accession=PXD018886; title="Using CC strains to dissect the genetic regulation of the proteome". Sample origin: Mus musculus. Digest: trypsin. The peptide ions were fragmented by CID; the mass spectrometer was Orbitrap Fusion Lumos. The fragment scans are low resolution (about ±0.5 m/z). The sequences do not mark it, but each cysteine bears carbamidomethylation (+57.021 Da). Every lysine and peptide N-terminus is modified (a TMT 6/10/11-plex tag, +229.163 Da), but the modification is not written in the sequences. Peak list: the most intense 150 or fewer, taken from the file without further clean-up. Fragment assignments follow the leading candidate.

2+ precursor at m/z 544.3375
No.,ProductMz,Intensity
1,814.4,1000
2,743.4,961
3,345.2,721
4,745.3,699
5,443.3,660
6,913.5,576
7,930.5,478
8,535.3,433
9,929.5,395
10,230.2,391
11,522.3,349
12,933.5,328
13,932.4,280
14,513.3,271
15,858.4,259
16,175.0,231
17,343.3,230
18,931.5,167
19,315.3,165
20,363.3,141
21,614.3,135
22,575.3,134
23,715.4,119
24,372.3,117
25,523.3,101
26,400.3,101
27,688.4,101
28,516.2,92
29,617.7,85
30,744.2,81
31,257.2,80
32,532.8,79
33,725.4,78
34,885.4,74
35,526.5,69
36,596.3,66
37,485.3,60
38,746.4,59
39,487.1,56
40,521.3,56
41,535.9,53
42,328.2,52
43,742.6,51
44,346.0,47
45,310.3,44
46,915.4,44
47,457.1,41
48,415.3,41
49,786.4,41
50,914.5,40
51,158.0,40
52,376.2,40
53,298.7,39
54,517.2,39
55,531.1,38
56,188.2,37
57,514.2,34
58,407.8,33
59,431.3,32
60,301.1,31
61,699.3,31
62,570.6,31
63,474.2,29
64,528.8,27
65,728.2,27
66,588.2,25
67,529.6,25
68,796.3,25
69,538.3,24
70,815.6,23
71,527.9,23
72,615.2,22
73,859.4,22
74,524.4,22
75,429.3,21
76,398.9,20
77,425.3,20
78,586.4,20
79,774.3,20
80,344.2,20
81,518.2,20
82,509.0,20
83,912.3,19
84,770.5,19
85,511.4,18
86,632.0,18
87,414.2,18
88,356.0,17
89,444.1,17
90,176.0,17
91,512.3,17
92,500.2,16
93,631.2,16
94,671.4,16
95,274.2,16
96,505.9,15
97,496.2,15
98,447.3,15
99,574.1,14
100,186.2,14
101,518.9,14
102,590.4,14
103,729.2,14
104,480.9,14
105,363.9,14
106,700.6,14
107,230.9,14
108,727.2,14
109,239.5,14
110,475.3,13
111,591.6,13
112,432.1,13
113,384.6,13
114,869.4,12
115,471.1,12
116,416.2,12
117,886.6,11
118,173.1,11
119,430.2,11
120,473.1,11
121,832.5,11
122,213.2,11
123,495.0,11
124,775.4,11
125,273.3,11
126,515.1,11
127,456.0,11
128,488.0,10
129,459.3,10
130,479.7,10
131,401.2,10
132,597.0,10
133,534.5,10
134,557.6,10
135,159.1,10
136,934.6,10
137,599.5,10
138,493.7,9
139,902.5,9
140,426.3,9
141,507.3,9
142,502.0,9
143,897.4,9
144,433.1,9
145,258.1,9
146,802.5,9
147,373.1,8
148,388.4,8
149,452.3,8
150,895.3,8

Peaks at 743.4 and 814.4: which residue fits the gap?
Observed 71.0, residue mass 71.0, matched to alanine (A).

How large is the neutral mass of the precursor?
From (m/z − 1.00728) × 2 we get 1086.660 Da.

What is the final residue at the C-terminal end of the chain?
Arginine, written R.

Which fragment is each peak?
y1 +R 175.0 | y3 +AV 345.2 | y4 +E 474.2 | y5 +T 575.3 | y6 +L 688.4 | y7 +G 745.3 | b1 +L 343.3 | b2 +G 400.3 | b3 +L 513.3 | b4 +T 614.3 | b5 +E 743.4 | b6 +A 814.4 | b7 +V 913.5 | b4-H2O 596.3 | b5-H2O 725.4 | b6-H2O 796.3 | a1 315.3 | a2 372.3 | a3 485.3 | a5 715.4 | a6 786.4 | precursor-H2O 2+ 535.3 | b2 isotope 401.2 | b3 isotope 514.2 | b4 isotope 615.2 | y7 isotope 746.4 | b6 isotope 815.6 | b7 isotope 914.5

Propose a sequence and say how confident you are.
1) LGLTEAVR - 99%

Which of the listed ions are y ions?
y1, y3, y4, y5, y6 and y7.